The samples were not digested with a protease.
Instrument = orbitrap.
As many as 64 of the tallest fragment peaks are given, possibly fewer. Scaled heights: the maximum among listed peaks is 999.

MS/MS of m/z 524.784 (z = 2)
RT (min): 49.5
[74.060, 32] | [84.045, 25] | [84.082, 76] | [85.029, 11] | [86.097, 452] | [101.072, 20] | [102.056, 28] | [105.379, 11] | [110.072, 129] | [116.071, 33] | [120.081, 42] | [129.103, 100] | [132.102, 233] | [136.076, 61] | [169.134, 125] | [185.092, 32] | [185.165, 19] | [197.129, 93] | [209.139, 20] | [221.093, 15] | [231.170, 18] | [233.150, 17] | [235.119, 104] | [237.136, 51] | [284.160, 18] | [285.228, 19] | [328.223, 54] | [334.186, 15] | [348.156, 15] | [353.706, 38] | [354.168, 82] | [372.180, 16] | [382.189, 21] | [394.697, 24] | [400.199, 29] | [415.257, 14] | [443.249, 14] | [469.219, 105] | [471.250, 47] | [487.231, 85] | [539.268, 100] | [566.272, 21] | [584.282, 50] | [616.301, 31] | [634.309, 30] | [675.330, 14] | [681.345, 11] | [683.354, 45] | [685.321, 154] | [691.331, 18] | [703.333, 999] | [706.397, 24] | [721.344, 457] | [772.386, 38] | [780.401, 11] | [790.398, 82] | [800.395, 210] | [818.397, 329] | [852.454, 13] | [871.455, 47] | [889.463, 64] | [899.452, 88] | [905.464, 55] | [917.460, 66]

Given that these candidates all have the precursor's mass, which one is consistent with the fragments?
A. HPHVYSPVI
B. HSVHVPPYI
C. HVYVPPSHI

The answer is A, HPHVYSPVI. b and y ions matched to peaks: 11 for A, 2 for B and 5 for C.

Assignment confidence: confident, 99%
Annotated peaks: 86.097 (immonium L/I), 110.072 (immonium H), 132.102 (y1), 136.076 (immonium Y), 169.134 (internal-PV-CO), 185.092 (internal-SP), 197.129 (internal-PV), 209.139 (internal-HV-CO), 231.170 (y2), 235.119 (b2), 237.136 (internal-HV), 284.160 (internal-SPV), 328.223 (y3), 334.186 (internal-PHV), 348.156 (internal-YSP), 354.168 (b3-H2O), 372.180 (b3), 400.199 (internal-HVY), 415.257 (y4), 443.249 (a4), 471.250 (b4), 487.231 (internal-HVYS), 584.282 (internal-PHVYS), 616.301 (b5-H2O), 634.309 (b5), 703.333 (b6-H2O), 721.344 (b6), 790.398 (a7), 800.395 (b7-H2O), 818.397 (b7), 899.452 (b8-H2O), 917.460 (b8)